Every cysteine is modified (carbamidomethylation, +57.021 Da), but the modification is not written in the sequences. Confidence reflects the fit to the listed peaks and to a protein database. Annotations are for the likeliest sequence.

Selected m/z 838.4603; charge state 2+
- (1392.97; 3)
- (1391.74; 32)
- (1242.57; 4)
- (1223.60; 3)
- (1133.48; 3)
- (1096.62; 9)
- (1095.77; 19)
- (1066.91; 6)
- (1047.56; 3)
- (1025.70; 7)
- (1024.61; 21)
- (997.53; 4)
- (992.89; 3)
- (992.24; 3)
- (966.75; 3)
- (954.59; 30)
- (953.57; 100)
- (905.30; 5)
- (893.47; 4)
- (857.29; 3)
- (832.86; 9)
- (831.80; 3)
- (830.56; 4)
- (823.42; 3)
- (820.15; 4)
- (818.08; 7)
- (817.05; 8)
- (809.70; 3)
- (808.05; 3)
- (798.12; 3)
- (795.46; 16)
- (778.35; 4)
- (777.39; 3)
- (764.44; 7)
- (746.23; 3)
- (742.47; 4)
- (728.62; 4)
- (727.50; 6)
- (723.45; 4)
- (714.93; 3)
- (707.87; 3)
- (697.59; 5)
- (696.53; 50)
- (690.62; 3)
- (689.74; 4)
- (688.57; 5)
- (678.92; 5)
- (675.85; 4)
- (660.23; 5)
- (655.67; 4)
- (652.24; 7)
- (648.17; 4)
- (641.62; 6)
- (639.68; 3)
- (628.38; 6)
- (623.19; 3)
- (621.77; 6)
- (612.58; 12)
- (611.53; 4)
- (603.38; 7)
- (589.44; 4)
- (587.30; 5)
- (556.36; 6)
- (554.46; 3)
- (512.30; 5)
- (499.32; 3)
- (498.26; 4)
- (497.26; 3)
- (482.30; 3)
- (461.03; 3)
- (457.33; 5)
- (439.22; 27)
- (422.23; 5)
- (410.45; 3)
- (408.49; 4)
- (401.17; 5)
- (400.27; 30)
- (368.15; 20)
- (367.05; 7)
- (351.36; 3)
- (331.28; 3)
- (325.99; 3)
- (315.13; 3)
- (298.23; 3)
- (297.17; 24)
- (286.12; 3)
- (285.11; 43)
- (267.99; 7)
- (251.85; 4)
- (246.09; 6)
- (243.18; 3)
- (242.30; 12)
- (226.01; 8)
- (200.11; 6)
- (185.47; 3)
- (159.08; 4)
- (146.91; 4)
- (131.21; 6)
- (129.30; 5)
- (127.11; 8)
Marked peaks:
* 400.27 = y4
* 499.32 = y5 +V
* 628.38 = y6 +E
* 727.50 = y7 +V
* 953.57 = y9 +PE
* 1024.61 = y10 +A
* 1095.77 = y11 +A
* 1223.60 = y12 +Q
* 612.58 = y12++
* 1391.74 = y14 +PA
* 696.53 = y14++
* 723.45 = b7
* 482.30 = y5-NH3
* 285.11 = b2 or y3-H2O
* 401.17 = y4 13C
* 954.59 = y9 13C
* 1025.70 = y10 13C
* 1096.62 = y11 13C
Peptide: LK(carb)PAQAAPEVEVPAGR (tentative, 45%) / (carb)-LKPAQAAPEVEVPAGR (tentative, 40%) / something unlisted (doubtful, 15%)

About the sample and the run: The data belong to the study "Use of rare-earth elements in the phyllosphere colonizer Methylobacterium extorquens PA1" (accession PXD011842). The sample was prepared from Methylorubrum extorquens PA1. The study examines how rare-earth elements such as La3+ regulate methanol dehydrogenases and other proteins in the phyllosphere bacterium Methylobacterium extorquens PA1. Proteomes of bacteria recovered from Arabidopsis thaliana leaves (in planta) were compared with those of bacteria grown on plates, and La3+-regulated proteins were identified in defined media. Experimental condition: strain: PA1; material: bacterial cells. The protease here was trypsin. Fragmentation by HCD; spectra measured on Orbitrap Fusion. Expect fragment mass errors of up to 0.5 m/z.